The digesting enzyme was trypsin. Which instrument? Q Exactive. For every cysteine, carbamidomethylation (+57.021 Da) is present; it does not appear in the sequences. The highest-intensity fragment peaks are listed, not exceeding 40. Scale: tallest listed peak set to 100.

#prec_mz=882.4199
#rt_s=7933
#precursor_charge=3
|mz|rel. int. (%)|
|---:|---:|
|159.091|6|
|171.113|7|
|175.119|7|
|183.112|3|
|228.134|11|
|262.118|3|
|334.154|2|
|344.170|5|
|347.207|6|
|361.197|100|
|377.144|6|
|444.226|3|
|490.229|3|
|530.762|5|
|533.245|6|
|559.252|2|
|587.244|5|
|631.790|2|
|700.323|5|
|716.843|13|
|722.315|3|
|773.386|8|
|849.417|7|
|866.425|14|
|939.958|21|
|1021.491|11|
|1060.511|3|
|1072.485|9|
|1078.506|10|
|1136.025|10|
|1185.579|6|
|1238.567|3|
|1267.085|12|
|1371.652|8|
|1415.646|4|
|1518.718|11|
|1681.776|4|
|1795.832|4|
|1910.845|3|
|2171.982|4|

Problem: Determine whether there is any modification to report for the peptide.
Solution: Yes. The peptide carries the following: deamidation on N5.

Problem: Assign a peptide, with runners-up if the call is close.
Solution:
1. IGGFN(+0.98)NYFWIGLSDRELEGDWR - 98%

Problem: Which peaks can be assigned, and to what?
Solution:
159.091  Imm-W
171.113  b2+
175.119  y1+
228.134  b3+
262.118  int GGF
334.154  int FW
344.170  y2-NH3+
361.197  y2+
377.144  int FN(+0.98)N
490.229  b5+
530.762  y8++
533.245  y4+
587.244  b6-NH3+
631.790  y10++
716.843  y12++
773.386  y13++
866.425  y14++
939.958  y15++
1021.491  y16++
1060.511  y8+
1078.506  y17++
1136.025  y18++
1415.646  y12-NH3+

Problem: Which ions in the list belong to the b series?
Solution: b2, b3 and b5.